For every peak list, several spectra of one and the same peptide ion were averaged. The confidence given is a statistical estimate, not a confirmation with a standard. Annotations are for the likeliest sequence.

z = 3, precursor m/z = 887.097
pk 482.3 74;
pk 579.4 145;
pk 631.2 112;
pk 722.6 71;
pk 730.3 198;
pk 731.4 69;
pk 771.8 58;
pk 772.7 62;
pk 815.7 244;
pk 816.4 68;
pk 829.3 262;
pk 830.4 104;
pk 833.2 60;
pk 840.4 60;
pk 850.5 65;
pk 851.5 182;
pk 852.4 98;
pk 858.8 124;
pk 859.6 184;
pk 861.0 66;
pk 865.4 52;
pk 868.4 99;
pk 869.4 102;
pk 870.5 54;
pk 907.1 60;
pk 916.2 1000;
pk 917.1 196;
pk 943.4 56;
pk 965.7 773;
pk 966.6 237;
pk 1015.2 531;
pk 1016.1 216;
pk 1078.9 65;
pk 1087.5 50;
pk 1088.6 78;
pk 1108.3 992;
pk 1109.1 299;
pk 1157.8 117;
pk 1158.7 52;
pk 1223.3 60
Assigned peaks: y4 (482.3), y5 (579.4), b5 (631.2), y12^2+ (722.6), b6 (730.3), b6 iso1 (731.4), y13^2+ (771.8), y14^2+ or y22^3+ (815.7), b7 (829.3), b7 iso1 (830.4), y15^2+ (858.8), b8-H2O (868.4), y17^2+ (916.2), b9 (943.4), y18^2+ (965.7), y19^2+ (1015.2), y20^2+ (1108.3), y21^2+ (1157.8), y22^2+ (1223.3)
Best hit: VDMVWVVGGSSVYQEAMNQPGHLR
How sure: 99%
Runners-up: none
Mods: none; Molecular formula: C116H179N33O35S2; Organism: Rattus norvegicus

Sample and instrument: Material from Rattus norvegicus was analysed. The peptide ions were fragmented by CID. Fragment m/z values are accurate only to about 0.5.